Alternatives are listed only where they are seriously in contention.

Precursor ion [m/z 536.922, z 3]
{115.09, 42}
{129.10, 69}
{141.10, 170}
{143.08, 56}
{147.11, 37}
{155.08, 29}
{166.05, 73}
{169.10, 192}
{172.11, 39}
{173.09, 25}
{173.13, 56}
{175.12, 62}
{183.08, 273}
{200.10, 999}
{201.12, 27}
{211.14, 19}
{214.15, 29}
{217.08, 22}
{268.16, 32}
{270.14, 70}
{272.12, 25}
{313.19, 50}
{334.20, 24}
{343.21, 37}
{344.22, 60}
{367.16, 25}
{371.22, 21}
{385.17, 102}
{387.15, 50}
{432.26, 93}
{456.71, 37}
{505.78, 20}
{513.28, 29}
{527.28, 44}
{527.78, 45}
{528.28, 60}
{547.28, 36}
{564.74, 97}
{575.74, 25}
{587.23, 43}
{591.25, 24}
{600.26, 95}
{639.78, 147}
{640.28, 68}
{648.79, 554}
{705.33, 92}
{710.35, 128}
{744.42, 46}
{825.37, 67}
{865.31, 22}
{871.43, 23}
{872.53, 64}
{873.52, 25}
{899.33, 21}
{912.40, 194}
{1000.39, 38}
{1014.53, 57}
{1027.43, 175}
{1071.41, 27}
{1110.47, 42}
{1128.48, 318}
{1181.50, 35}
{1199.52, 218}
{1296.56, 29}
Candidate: AQIPATDSDYDREK
How sure: confident
Alternative assignments: none
Modifications: none | Theoretical neutral mass: 1607.7427 Da | Matched intensity: 80% | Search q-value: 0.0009 | Source protein: Chaperonin GroEL (groL, E6MF26) | Position in protein: 349-362 | Residues whose order the peaks leave open: A1-Q2, R12-E13
Marked peaks: 147.11 -> y1; 432.26 -> y3; 547.28 -> y4; 710.35 -> y5; 825.37 -> y6; 912.40 -> y7; 456.71 -> y7^2; 1027.43 -> y8; 1128.48 -> y9; 564.74 -> y9^2; 1199.52 -> y10; 600.26 -> y10^2; 1296.56 -> y11; 648.79 -> y11^2; 705.33 -> y12^2; 200.10 -> b2; 313.19 -> b3; 129.10 -> y1-H2O; 1110.47 -> y9-H2O; 1181.50 -> y10-H2O; 591.25 -> y10-H2O^2; 639.78 -> y11-H2O^2; 640.28 -> y11-NH3^2; 183.08 -> b2-NH3; 172.11 -> a2; 141.10 -> internal-PA-CO; 155.08 -> internal-AT-H2O; 169.10 -> internal-PA; 173.09 -> internal-AT; 211.14 -> internal-IP; 217.08 -> internal-TD; 270.14 -> internal-PAT; 385.17 -> internal-PATD; 587.23 -> internal-PATDSD

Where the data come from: The study covers Anaerostipes caccae and Pseudoramibacter alactolyticus. Sample details: material: cells; time: mid-exponential phase. The sample was digested using trypsin. The instrument was Q Exactive, and the fragmentation method was HCD.